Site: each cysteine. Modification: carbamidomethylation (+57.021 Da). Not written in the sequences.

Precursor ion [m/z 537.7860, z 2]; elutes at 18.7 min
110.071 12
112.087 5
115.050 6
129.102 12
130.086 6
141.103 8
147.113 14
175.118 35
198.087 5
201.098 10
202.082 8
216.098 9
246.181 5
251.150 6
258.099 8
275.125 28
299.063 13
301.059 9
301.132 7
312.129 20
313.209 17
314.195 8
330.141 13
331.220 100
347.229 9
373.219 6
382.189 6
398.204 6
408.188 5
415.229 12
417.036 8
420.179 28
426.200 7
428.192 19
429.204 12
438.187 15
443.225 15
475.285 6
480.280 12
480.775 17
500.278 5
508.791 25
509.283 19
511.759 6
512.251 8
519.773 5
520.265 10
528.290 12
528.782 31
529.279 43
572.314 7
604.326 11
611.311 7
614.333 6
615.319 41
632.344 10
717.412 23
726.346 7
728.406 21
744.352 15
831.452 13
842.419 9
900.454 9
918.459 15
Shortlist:
1. GGSQLSVDRR (0.99)
Modifications: none
Chemical formula: C42H75N17O16
Calculated mass: 1073.5578 Da
Matched intensity: 48%
Cleavages seen: 6 of 9
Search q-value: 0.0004
Source protein: Peroxidasin homolog (Pxdn, Q3UQ28)
Position in protein: 466-475
Species: Mus musculus
Neutral mass: 1073.557 Da
What each peak is: 175.118: y1 +R | 331.220: y2 +R | 632.344: y5 +SVD | 373.219: y6^2 +L | 115.050: b2 +GG | 202.082: b3 +S | 330.141: b4 +Q | 443.225: b5 +L | 744.352: b8 +SVD | 900.454: b9 +R | 313.209: y2-H2O | 314.195: y2-NH3 | 528.290: y4-NH3 | 614.333: y5-H2O | 615.319: y5-NH3 | 728.406: y6-NH3 | 312.129: b4-H2O | 426.200: b5-NH3 | 512.251: b6-H2O | 611.311: b7-H2O | 726.346: b8-H2O | 415.229: a5 | 528.782: precursor-H2O^2 | 198.087: int. SQ-H2O | 216.098: int. SQ | 112.087: immonium R-NH3

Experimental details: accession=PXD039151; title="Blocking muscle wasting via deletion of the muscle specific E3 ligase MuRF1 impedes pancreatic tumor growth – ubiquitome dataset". The analysed material came from Mus musculus. The sample: material: tibialis anterior muscle (pooled); extract: diGly (K-ε-GG) ubiquitin remnant peptide enrichment. Proteolytic enzyme: trypsin. How were the spectra acquired? On Orbitrap Fusion Lumos, using HCD.